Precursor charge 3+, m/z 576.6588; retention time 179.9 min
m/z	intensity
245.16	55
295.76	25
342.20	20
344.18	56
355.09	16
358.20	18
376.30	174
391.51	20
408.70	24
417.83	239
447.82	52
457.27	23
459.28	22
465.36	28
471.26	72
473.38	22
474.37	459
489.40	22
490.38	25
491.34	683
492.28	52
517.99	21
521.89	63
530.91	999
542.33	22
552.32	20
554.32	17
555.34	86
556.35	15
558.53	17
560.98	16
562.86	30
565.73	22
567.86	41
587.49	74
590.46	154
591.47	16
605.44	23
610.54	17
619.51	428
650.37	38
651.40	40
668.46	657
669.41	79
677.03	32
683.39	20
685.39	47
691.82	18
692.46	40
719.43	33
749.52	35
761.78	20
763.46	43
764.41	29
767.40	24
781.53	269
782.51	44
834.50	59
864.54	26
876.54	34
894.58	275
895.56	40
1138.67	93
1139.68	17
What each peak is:
376.30: y1
491.34: y2
590.46: y3
295.76: y3^2+
719.43: y4
834.50: y5
417.83: y5^2+
474.37: y6^2+
530.91: y7^2+
587.49: y8^2+
692.46: y10^2+
749.52: y11^2+
555.34: b5
668.46: b6
781.53: b7
894.58: b8
447.82: b8^2+
1138.67: b10
619.51: b11^2+
677.03: b12^2+
473.38: y2-18
650.37: b6-18
651.40: b6-17
763.46: b7-18
876.54: b8-18
492.28: y2 iso1
556.35: b5 iso1
591.47: y3 iso1
669.41: b6 iso1
782.51: b7 iso1
895.56: b8 iso1
1139.68: b10 iso1
Leading candidate: TENPLILIDEVDK(+229.16)
Assignment confidence: secure, 99%
PTMs: a TMT 6/10/11-plex tag on K13
Calculated monoisotopic mass: 1726.9556 Da
Explained intensity: 86%
Source protein: Lon protease homolog, mitochondrial (LONP1, P36776)
Species: Homo sapiens
Measured neutral mass: 1726.955 Da
Stretches of unproven order: T1-E2, P4-L5

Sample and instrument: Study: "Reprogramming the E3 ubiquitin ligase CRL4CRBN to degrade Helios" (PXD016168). Derived from Homo sapiens. Protease for the digest: trypsin. Acquisition details: instrument Orbitrap Fusion Lumos, fragmentation CID. Fragments were measured at unit resolution, so match them within 0.5 m/z.